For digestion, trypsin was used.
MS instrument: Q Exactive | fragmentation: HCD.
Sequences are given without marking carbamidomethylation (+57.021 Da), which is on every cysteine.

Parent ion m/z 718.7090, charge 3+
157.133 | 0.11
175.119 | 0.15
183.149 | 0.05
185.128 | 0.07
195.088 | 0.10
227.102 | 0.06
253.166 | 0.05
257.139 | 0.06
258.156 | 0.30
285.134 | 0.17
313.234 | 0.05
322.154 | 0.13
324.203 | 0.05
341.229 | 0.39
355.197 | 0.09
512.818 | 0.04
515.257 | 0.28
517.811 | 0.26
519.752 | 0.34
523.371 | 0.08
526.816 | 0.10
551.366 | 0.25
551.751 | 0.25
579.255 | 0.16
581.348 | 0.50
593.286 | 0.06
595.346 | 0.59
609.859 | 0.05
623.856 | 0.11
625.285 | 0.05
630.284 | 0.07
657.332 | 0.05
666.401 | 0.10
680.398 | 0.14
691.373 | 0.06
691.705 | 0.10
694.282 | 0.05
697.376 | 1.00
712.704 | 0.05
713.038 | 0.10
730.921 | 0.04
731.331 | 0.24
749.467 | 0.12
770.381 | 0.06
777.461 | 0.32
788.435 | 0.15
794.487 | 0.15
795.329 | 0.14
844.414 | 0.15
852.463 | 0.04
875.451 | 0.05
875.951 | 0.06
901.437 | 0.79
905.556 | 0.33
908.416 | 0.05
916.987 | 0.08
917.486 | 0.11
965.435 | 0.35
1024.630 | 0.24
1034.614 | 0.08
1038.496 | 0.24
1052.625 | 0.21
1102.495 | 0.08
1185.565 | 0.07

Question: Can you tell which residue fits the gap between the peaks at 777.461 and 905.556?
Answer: The separation is 128.095, consistent with lysine (K) at residue mass 128.095.

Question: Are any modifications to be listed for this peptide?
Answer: Yes - oxidation on M17.

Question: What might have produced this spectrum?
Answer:
  ALRPLPEKFHGLTDQEM(+15.99)R	99%

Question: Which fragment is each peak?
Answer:
| m/z | ion |
|---|---|
| 697.376 | p-CH4SO³⁺ |
| 901.437 | y8-CH4SO |
| 595.346 | b10²⁺ |
| 341.229 | b3 |
| 965.435 | y8 |
| 519.752 | y9-CH4SO²⁺ |
| 905.556 | b8 |
| 777.461 | b7 |
| 258.156 | y2-CH4SO |
| 515.257 | y4-CH4SO |
| 517.811 | b9-H2O²⁺ |
| 551.751 | y9²⁺ |
| 551.366 | b5 |
| 1024.630 | a9 |
| 731.331 | y6-CH4SO |
| 1038.496 | y9-CH4SO |
| 1052.625 | b9 |
| 285.134 | internal FH |
| 579.255 | y4 |
| 175.119 | y1 |
| 788.435 | b14²⁺ |
| 844.414 | y7-CH4SO |
| 680.398 | b12²⁺ |
| 795.329 | y6 |
| 322.154 | y2 |
| 749.467 | a7 |
| 623.856 | b11²⁺ |
| 157.133 | a2 |
| 917.486 | b16²⁺ isotope |
| 526.816 | b9²⁺ |
| 195.088 | internal HG |
| 713.038 | p-NH3³⁺ |
| 355.197 | internal PEK |
| 1102.495 | y9 |
| 916.987 | b16²⁺ |
| 1034.614 | b9-H2O |
| 523.371 | a5 |
| 630.284 | y5-CH4SO |
| 1185.565 | y10-CH4SO |
| 185.128 | b2 |
| 257.139 | internal FH-CO |
| 227.102 | internal PE |
| 593.286 | y10-CH4SO²⁺ |
| 313.234 | a3 |
| 625.285 | y10²⁺ |
| 712.704 | p-H2O³⁺ |
| 657.332 | y16³⁺ |
| 908.416 | y7 |
| 694.282 | y5 |
| 324.203 | b3-NH3 |
| 852.463 | b15²⁺ |
| 730.921 | b13²⁺ |